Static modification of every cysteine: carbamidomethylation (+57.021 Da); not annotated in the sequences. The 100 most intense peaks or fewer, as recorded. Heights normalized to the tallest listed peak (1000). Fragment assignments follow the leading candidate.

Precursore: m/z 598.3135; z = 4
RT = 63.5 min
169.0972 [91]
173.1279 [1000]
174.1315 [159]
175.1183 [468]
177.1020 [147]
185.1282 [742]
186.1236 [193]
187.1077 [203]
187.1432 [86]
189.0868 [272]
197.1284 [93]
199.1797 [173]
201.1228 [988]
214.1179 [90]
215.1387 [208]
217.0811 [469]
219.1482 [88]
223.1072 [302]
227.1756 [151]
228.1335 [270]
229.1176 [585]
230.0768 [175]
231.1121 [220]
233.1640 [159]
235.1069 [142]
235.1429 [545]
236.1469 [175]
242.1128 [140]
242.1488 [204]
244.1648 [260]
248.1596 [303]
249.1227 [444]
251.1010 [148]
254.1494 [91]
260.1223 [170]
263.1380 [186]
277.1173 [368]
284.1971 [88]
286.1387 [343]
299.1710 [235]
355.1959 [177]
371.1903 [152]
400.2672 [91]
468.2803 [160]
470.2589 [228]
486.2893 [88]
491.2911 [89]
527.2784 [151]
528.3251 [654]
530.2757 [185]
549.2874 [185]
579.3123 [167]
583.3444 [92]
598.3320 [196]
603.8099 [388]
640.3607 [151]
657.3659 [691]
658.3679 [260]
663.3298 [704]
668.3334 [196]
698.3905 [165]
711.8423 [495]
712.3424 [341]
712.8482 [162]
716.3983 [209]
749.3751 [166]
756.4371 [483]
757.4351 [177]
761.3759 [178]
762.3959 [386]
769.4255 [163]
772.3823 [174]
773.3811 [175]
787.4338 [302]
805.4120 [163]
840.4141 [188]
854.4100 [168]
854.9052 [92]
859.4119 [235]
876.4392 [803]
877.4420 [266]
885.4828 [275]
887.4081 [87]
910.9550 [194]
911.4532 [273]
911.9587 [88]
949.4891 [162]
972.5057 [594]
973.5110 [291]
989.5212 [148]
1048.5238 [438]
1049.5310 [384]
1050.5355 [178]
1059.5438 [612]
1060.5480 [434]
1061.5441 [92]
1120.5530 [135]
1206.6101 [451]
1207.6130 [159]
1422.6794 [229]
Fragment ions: y2 +PK 244.1648; y3 +R 400.2672; y5 +GA 528.3251; y6 +E 657.3659; y7 +V 756.4371; y8 +E 885.4828; y9 +S 972.5057; y10 +S 1059.5438; y10++ 530.2757; y11 +F 1206.6101; y11++ 603.8099; y12++ +E 668.3334; y13 +S 1422.6794; y13++ 711.8423; y14++ +V 761.3759; y16++ +AS 840.4141; b2 +AI 185.1282; b3 +V 284.1971; b5 +EG 470.2589; b6 +L 583.3444; int. VEG 286.1387; int. GLQ 299.1710; y6 isotope 658.3679; y13++ isotope 712.3424; y13++ 2nd isotope 712.8482; y7 isotope 757.4351; y9 isotope 973.5110; y10 isotope 1060.5480; y10 2nd isotope 1061.5441; y11 isotope 1207.6130
Ranked matches: {"AIVEGLQASVSEFSSEVEGARPK": "very high"}
Bonds covered: 17 of 22
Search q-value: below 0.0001
Protein match: Band 7 domain-containing protein (PTTT1_LOCUS55582, A0A8J9XDT1)
Protein's organism: Phaeodactylum tricornutum
Residues the ladder does not order: A1-I2, E4-G5, A8-S9, G19-A20, P22-K23
Probably mixed in: TGTLLFTAINVNDSVTK/3 at m/z 598.66, with y2 248.1596; b3 260.1223; b5 486.2893; y5 549.2874; y6 663.3298; y7 762.3959; y8 876.4392; y9 989.5212

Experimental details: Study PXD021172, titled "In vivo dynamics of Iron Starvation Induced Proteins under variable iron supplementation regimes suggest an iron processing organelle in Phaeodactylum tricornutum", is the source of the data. The sample under study is from Phaeodactylum tricornutum. The sample: material: cells. Digestion protease: trypsin. Instrument for these spectra: Q Exactive Plus.